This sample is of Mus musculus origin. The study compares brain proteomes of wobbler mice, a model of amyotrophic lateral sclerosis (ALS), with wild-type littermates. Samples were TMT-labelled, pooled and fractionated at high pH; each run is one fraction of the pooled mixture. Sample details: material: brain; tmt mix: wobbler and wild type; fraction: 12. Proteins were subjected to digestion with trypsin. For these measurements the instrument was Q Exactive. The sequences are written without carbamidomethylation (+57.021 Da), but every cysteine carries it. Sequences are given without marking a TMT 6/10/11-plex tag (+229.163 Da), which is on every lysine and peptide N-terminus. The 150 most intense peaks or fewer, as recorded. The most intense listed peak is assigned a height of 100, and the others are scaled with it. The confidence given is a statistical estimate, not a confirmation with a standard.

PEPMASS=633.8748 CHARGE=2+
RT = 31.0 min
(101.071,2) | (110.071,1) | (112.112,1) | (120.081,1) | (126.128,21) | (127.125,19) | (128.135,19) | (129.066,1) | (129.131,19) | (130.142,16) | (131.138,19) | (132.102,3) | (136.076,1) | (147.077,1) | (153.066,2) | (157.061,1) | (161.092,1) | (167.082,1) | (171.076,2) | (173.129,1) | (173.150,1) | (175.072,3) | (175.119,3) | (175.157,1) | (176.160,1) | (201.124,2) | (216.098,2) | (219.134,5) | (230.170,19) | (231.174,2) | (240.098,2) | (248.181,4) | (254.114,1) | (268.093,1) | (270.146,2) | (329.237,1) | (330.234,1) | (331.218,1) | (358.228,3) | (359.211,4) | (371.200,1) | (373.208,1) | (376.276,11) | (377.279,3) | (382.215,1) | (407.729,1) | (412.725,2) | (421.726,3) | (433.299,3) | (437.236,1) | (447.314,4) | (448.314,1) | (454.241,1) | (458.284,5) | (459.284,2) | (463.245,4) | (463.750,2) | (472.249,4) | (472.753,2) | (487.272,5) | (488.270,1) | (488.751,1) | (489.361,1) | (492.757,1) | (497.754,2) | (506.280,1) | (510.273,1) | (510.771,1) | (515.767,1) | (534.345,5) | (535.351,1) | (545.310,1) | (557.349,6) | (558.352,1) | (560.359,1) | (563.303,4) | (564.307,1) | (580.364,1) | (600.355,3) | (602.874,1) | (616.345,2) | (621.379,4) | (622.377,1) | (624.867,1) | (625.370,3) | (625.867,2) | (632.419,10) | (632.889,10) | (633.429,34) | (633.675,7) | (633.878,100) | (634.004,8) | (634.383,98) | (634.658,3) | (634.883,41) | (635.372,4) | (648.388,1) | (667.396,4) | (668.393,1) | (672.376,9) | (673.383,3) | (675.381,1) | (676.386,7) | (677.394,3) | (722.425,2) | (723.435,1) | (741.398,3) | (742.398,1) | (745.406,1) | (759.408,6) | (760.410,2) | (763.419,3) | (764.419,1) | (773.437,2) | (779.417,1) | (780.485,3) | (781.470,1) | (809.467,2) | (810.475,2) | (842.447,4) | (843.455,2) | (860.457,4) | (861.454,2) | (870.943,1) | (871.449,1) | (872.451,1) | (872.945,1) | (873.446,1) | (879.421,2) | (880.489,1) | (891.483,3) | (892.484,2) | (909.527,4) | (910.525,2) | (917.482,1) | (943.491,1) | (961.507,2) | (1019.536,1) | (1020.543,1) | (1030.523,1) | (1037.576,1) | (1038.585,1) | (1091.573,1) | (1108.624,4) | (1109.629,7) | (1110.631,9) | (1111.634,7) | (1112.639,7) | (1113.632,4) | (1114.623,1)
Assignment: QEISFGK - 0.99
Modified residues: only the fixed ones
Calculated mass: 1265.7385 Da
Error: -2.7 ppm
Explained intensity: 57%
Backbone bonds with an ion: 6 of 6
Neutral mass: 1265.735 Da
Residues whose order the peaks leave open: none
Annotated peaks:
m/z 376.276: y1
m/z 433.299: y2
m/z 580.364: y3
m/z 667.396: y4
m/z 780.485: y5
m/z 909.527: y6
m/z 358.228: b1
m/z 487.272: b2
m/z 600.355: b3
m/z 891.483: b6
m/z 330.234: a1
m/z 624.867: p-H2O++
m/z 625.370: p-NH3++
m/z 633.878: p++
m/z 101.071: imm(Q)
m/z 120.081: imm(F)
m/z 230.170: tag ion
m/z 126.128: reporter ion
m/z 127.125: reporter ion
m/z 128.135: reporter ion
m/z 129.131: reporter ion
m/z 130.142: reporter ion
m/z 131.138: reporter ion
m/z 231.174: tag ion isotope
m/z 377.279: y1 isotope
m/z 625.867: p-NH3++ isotope
m/z 634.383: p++ isotope
m/z 634.883: p++ 2nd isotope
m/z 892.484: b6 isotope
m/z 910.525: y6 isotope